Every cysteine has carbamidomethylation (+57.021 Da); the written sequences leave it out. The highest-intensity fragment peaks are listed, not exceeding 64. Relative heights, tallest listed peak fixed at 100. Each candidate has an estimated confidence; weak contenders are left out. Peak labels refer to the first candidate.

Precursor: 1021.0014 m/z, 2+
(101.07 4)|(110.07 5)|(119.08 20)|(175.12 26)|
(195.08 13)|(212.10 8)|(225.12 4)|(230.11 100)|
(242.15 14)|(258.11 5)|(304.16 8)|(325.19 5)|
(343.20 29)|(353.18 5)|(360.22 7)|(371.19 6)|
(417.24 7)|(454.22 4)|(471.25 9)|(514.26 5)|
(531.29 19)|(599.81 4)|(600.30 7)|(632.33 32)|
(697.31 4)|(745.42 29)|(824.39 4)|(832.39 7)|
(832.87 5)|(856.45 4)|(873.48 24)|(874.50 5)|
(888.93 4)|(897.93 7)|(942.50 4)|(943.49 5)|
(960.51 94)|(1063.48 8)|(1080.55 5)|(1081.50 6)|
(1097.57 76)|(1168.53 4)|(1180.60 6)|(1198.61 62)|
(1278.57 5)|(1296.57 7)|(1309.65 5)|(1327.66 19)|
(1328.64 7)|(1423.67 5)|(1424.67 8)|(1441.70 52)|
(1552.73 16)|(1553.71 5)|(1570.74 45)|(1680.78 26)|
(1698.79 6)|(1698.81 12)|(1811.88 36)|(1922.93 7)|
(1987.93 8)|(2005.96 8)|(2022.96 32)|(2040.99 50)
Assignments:
y1 +R 175.12
y2 +E 304.16
y3 +L 417.24
y4 +N 531.29
y5 +T 632.33
y6 +L 745.42
y7 +Q 873.48
y8 +S 960.51
y9 +H 1097.57
y10 +T 1198.61
y10++ 599.81
y11 +E 1327.66
y12 +N 1441.70
y13 +E 1570.74
y14 +Q 1698.81
y15 +L 1811.88
b2 +TQ 230.11
b3 +L 343.20
b4 +Q 471.25
b5 +E 600.30
b9 1081.50
b10 +S 1168.53
b11 +Q 1296.57
y4-NH3 514.26
y7-NH3 856.45
y8-H2O 942.50
y8-NH3 943.49
y9-NH3 1080.55
y10-H2O 1180.60
y11-H2O 1309.65
y12-NH3 1424.67
y13-H2O 1552.73
y13-NH3 1553.71
y14-H2O 1680.78
y15-NH3++ 897.93
y16-NH3 1922.93
b2-H2O 212.10
b3-H2O 325.19
b9-H2O 1063.48
b11-H2O 1278.57
prec 2040.99
internal QL 242.15
internal QE 258.11
internal LQE-H2O 353.18
internal LQE 371.19
immonium Q 101.07
immonium H 110.07
Sequence: TQLQENETHSQLTNLER, probability 0.99
PTMs: none
Formula: C83H137N27O33
Mass error: +0.5 ppm
Explained intensity: 87%
Order not shown by the fragments: T1-Q2

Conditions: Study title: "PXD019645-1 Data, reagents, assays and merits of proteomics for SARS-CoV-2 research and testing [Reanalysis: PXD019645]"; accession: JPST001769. enzyme=trypsin. Instrument used: Orbitrap Fusion Lumos.